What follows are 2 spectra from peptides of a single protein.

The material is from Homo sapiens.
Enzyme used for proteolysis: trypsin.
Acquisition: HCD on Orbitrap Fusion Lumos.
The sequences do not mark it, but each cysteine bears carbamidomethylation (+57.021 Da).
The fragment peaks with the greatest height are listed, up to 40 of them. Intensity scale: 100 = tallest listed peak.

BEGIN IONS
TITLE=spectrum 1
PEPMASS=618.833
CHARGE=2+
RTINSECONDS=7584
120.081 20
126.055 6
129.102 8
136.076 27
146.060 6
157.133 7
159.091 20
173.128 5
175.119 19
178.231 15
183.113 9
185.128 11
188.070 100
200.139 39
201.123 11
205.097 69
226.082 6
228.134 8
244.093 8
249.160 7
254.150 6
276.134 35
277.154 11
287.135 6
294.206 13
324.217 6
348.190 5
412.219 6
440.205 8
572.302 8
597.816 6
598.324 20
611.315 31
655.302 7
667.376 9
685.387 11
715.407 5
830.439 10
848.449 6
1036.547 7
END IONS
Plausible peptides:
- LATTGQLYLAW, 0.99
Fragment assignments: 136.076 (imm(Y)) | 157.133 (a2) | 159.091 (imm(W)) | 185.128 (b2) | 205.097 (y1) | 276.134 (y2) | 287.135 (TGQ internal) | 348.190 (YLA internal) | 572.302 (b6) | 667.376 (b7-H2O) | 685.387 (b7) | 830.439 (b8-H2O) | 848.449 (b8)

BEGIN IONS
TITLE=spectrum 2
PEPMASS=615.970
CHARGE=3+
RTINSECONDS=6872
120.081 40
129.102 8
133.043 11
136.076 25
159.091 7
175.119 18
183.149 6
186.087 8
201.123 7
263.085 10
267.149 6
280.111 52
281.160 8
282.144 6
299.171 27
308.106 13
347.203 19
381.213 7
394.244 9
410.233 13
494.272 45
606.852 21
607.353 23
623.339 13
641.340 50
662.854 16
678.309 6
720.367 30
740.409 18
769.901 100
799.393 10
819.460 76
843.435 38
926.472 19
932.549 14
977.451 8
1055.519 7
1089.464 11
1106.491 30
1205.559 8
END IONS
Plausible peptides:
- CFVDRLEGEVFFATR, 0.99
Fragment assignments: 120.081 (imm(F)) | 133.043 (a1) | 175.119 (y1) | 280.111 (a2) | 308.106 (b2) | 347.203 (y3) | 494.272 (y4) | 641.340 (y5) | 662.854 (y11²⁺) | 678.309 (b5) | 720.367 (y12²⁺) | 740.409 (y6) | 769.901 (y13²⁺) | 843.435 (y14²⁺) | 926.472 (y8) | 977.451 (b8) | 1055.519 (y9) | 1089.464 (b9-NH3) | 1106.491 (b9) | 1205.559 (b10)

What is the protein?
Aggrecan core protein (ACAN, P16112).